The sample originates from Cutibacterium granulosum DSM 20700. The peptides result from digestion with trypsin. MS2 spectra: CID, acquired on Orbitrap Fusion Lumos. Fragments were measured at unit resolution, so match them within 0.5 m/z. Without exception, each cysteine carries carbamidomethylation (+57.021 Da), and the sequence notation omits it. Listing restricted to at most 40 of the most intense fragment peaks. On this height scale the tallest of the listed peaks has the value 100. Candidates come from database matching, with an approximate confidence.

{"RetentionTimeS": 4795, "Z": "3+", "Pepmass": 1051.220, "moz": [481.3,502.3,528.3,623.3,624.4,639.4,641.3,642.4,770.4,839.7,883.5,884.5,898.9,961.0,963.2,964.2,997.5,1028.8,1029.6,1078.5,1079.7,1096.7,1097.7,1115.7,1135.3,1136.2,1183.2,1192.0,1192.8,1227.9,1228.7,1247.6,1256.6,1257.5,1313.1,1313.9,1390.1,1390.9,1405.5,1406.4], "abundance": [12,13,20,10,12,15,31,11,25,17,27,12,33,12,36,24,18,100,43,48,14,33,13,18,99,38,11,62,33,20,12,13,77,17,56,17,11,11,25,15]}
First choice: AAEAGQLELNVMEPALAQSLFESIHLLTR
Chance of being right: 0.99
Next best: none close
Mods: none | Molecular formula: C139H227N37O44S | Calculated monoisotopic mass: 3150.6383 Da | Matched intensity: 74% | From protein: Aspartate ammonia-lyase (aspA, U1EXG3) | Residues: 264-292 | Species: Cutibacterium granulosum | Observed mass: 3150.638 Da | Order taken from the database: A1-E3, G5-Q6, P14-S19, F21-E22, S23-I24, L26-R29
Peak annotations: 1028.8 y18^2, 1135.3 y20^2, 1256.6 y22^2, 1192.0 y21^2, 1313.1 y23^2, 1078.5 y19^2, 963.2 y17^2, 898.9 y16^2, 1096.7 b11, 641.3 b7, 883.5 b9, 1405.5 y25^2, 770.4 b8, 528.3 b6, 997.5 b10, 1115.7 y9, 839.7 y7, 639.4 y5, 502.3 y4, 624.4 b7-17, 961.0 y26^3, 884.5 b9 isotope, 1228.7 y10, 642.4 b7 isotope, 623.3 b7-18